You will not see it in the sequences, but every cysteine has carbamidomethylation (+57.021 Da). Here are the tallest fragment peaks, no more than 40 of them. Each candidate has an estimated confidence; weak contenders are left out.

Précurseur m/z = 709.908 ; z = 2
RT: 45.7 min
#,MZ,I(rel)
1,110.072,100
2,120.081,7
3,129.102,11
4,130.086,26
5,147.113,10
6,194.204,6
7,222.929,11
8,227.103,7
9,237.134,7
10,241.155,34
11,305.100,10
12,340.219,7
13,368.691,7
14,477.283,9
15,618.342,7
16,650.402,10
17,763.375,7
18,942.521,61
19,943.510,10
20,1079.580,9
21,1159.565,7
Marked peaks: y1 147.113; y6 618.342; y9 942.521; y10 1079.580; b2 241.155; b3 340.219; b4 477.283; y1-H2O 129.102; y1-NH3 130.086; internal VH 237.134; H immonium 110.072
Peptide: [+27.9949]-VIVHPLNTEGALK
ID confidence: long shot, 35%
Other candidates: something unlisted [likely, 65%]
Measured neutral mass: 1417.801 Da

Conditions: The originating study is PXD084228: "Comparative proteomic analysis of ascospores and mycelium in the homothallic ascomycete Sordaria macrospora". The sample derives from Sordaria macrospora. The sample: genotype: wild type; medium: SWG medium. Enzyme used for proteolysis: trypsin. Mass spectrometer Q Exactive HF, fragmentation HCD.